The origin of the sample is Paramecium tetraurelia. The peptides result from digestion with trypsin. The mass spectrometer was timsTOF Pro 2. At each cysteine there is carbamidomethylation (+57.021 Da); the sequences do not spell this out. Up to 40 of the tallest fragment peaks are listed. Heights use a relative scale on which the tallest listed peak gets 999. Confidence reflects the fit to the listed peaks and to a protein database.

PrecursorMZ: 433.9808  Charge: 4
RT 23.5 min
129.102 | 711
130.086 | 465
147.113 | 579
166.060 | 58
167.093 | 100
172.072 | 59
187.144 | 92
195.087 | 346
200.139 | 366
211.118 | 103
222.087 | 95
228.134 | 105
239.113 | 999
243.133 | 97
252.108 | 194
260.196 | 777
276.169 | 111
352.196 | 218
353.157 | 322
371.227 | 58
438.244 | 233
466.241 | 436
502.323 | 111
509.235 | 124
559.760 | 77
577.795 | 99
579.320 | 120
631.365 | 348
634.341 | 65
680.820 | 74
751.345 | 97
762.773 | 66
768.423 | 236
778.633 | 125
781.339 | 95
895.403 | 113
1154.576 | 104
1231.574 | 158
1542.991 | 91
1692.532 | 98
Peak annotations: {"y1 +K": 147.113, "y2 +I": 260.196, "y4 +LE": 502.323, "y5 +E": 631.365, "y6 +H": 768.423, "y10": 1154.576, "y10^2+": 577.795, "y11^2+ +I": 634.341, "b3 +ITH": 352.196, "b4 +N": 466.241, "b5 +I": 579.320, "b11": 1231.574, "y1-18": 129.102, "y1-17": 130.086, "y3-18": 371.227, "a2": 187.144, "a4": 438.244, "int. NG": 172.072, "int. NI-28": 200.139, "int. TH-28": 211.118, "int. NI": 228.134, "int. TH": 239.113, "int. EL": 243.133, "int. HN": 252.108, "int. THN": 353.157, "int. HELE": 509.235}
ID: ITHNINGNTHELEIK
Confidence: confident, 99%
Molecular formula: C74H121N23O25
Monoisotopic mass: 1731.8904 Da
Matched intensity: 82%
Bonds covered: 8 of 14
Measured neutral mass: 1731.894 Da